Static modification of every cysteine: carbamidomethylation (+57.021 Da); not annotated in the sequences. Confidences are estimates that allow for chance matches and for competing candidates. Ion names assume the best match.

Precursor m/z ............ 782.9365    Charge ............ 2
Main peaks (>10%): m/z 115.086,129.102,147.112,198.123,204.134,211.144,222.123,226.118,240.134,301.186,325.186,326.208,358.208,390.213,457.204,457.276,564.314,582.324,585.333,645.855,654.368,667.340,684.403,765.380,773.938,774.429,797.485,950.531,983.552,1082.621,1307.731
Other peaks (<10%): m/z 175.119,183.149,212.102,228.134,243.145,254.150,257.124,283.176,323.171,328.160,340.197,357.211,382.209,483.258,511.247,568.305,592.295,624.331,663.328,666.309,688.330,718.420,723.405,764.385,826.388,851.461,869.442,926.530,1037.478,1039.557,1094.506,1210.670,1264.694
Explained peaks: 147.112: y1+, 204.134: y2+, 301.186: y3+, 358.208: y4+, 457.276: y5+, 585.333: y6+, 684.403: y7+, 797.485: y8+, 926.530: y9+, 983.552: y10+, 1082.621: y11+, 1210.670: y12+, 1307.731: y13+, 654.368: y13++, 718.420: y14++, 483.258: b4+, 582.324: b5+, 1264.694: b12+, 129.102: y1-H2O+, 283.176: y3-H2O+, 340.197: y4-H2O+, 568.305: y6-NH3+, 645.855: y13-NH3++, 240.134: b2-H2O+, 564.314: b5-H2O+, 624.331: b12-NH3++, 773.938: precursor-H2O++, 774.429: precursor-NH3++, 198.123: int(PQ-CO), 212.102: int(GPG), 226.118: int(PQ), 228.134: int(QV), 254.150: int(VGP), 325.186: int(PQV), 382.209: int(PQVG), 511.247: int(PQVGE)
Proposed peptide: EKPQVGEIVQVGPGK (99%)
Modifications: none
Chemical formula: C69H117N19O22
Calculated monoisotopic mass: 1563.8621 Da
Precursor error: -2.3 ppm
Explained intensity: 79%
Bonds covered: 14 of 14

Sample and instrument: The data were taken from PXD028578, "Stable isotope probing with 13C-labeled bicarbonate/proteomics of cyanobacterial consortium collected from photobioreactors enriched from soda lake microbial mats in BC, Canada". Sample from Phormidium sp. OSCR. Recorded for this sample: material: cell pellet; treatment: 13C-bicarbonate (2% 13C); setting: stirred photobioreactor, 16:8 h light:dark. The protein sample was treated with trypsin for digestion. The fragmentation method was HCD, and the measurements were made on Q Exactive.